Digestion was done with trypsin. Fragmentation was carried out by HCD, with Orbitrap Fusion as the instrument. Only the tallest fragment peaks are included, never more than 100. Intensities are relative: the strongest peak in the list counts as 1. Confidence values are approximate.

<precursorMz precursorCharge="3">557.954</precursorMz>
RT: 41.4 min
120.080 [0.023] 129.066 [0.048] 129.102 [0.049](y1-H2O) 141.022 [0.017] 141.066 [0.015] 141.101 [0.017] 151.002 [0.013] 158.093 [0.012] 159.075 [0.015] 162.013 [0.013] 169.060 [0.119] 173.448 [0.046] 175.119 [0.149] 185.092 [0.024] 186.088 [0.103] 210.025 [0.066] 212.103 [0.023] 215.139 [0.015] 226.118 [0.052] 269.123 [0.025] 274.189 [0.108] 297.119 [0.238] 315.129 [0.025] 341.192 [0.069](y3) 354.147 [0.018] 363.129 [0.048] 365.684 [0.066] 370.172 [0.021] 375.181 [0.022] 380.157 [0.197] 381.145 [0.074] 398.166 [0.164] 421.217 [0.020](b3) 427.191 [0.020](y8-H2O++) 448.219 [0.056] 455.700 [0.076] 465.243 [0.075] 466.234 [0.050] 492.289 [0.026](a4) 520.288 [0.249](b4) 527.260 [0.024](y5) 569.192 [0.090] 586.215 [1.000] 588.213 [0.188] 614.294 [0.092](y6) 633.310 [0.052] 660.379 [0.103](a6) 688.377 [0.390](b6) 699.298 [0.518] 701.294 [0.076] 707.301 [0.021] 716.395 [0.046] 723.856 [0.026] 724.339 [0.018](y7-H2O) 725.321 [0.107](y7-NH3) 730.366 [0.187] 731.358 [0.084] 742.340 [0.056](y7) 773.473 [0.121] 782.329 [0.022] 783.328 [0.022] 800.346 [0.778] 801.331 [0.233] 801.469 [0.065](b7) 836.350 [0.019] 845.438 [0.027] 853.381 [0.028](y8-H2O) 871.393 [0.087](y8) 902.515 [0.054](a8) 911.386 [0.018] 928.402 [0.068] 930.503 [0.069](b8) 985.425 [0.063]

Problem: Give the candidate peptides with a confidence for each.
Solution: RTYVPALEQSADGHK, almost certain

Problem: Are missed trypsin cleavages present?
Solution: n = 1; after R1.

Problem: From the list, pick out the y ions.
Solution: y3, y5, y6, y7 and y8.

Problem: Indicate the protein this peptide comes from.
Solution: RNA-binding protein 10 (RBM10, P98175), residues 613 to 627.